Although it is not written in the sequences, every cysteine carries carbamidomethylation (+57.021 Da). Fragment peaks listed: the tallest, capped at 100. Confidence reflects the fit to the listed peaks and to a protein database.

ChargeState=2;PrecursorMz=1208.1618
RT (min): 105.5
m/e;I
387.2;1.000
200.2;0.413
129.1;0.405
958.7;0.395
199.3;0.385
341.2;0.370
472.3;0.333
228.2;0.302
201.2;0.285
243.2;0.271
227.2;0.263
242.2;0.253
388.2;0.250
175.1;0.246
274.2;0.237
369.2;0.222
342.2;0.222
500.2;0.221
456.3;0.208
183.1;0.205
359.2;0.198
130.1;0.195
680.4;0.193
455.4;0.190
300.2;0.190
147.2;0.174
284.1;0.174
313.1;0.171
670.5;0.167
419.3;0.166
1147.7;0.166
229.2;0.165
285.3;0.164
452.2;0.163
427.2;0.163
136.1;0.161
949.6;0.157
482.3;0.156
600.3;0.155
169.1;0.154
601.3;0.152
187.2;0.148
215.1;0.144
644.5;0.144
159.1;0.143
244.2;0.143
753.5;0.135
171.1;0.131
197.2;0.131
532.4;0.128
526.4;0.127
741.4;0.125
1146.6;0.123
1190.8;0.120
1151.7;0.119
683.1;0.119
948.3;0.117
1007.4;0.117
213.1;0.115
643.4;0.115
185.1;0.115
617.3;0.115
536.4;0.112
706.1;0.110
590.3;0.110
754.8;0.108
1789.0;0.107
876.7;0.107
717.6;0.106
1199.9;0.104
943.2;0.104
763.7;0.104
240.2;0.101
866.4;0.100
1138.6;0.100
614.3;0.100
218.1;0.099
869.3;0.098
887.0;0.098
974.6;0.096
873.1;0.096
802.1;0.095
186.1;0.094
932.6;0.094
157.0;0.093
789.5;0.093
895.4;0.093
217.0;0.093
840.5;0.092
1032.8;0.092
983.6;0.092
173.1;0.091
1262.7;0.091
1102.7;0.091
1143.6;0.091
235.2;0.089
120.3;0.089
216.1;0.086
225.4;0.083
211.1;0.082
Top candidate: LSGEIKPGVTATDVVLTVTDMLR
P(correct): 90%
Formula: C105H183N27O35S
Monoisotopic mass: 2414.3091 Da
Mass error: -0.0 ppm
Explained intensity: 27%
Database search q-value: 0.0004
From protein: Aconitate hydratase A (acnA, A0QX20)
Protein positions: 253-275
Species: Mycolicibacterium smegmatis
Order not shown by the fragments: S2-E4, K6-T10, A11-D13, L16-D20, M21-L22
Marked peaks:
y1-H2O	157.0
a2	173.1
y1	175.1
b2-H2O	183.1
b3-H2O	240.2
a4	359.2
b4-H2O	369.2
b4	387.2
b4+i	388.2
y3	419.3
a5	472.3
b5-H2O	482.3
b5	500.2
a6	600.3
y5-H2O	617.3
y13²⁺	717.6
y8	948.3
y18²⁺	958.7
y10	1146.6
y22²⁺	1151.7

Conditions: Organism(s): Mycolicibacterium smegmatis. The sample: material: whole cells; medium: Middlebrook 7H9; time: mid-exponential phase (OD600 0.8); genotype: wild type. The protease used was trypsin. Acquisition was done on Orbitrap Fusion. Fragments were measured at unit resolution, so match them within 0.5 m/z.